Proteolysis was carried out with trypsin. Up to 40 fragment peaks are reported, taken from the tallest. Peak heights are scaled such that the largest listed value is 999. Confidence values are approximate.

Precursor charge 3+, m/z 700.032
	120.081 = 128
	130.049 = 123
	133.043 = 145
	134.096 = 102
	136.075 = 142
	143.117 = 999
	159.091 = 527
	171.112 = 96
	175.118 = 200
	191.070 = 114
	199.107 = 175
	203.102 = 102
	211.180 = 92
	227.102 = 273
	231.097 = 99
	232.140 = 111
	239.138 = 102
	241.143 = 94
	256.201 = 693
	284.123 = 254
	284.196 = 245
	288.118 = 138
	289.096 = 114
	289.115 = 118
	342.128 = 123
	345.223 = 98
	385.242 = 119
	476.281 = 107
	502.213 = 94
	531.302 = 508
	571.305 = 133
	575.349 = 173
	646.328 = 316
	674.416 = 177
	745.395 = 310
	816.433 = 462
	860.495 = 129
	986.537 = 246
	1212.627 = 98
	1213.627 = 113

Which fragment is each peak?
175.118 y1
232.140 y2
345.223 y3
531.302 y4
646.328 y5
745.395 y6
816.433 y7
986.537 y9
1212.627 y11
171.112 b1
284.196 b2
385.242 b3
571.305 b5
143.117 a1
256.201 a2
199.107 int TP
203.102 int TE-CO
227.102 int PE
231.097 int TE
284.123 int PEG
288.118 int TEG
159.091 imm. W
1213.627 y11 13C

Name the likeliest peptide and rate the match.
(+57.02)-LITEGVDTPEGLAVDWIGR, 90%

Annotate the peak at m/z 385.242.
For m/z 385.242, the assignment is b3: the first 3 residues (LIT), charge 1+.